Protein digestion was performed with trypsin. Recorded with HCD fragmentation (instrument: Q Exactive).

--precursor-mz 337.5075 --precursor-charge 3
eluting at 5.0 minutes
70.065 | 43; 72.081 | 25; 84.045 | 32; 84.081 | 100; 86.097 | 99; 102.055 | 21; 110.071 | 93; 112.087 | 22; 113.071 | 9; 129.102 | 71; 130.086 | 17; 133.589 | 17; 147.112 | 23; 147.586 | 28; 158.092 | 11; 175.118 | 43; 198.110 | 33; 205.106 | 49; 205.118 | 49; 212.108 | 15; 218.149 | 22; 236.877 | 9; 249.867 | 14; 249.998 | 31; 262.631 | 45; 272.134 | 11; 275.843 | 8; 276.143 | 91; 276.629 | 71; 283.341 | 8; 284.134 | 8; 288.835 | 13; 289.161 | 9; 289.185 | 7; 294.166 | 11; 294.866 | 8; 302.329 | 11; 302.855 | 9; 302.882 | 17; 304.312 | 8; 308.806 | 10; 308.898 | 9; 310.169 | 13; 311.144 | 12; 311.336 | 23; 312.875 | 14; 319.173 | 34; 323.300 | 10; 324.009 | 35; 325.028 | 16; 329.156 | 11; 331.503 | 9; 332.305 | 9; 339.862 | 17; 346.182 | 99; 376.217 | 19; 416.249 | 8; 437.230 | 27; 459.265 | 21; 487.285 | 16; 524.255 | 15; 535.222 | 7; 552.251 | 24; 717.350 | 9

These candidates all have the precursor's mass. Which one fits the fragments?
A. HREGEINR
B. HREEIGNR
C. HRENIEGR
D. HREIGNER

Option B. The number of matched b and y ions is 7 for A, 11 for B, 6 for C and 6 for D.

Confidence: secure, 99%
Annotated peaks: 84.045 [E-18 immonium] | 86.097 [L/I immonium] | 102.055 [E immonium] | 110.071 [H immonium] | 112.087 [R-17 immonium] | 147.586 [b2^2+] | 158.092 [y1-17] | 175.118 [y1] | 212.108 [b3^2+] | 272.134 [y2-17] | 276.629 [b4^2+] | 289.161 [y2] | 294.166 [b2] | 329.156 [y3-17] | 331.503 [prec-18^3+] | 346.182 [y3] | 437.230 [y7^2+] | 459.265 [y4] | 524.255 [a4] | 535.222 [b4-17] | 552.251 [b4] | 717.350 [y6]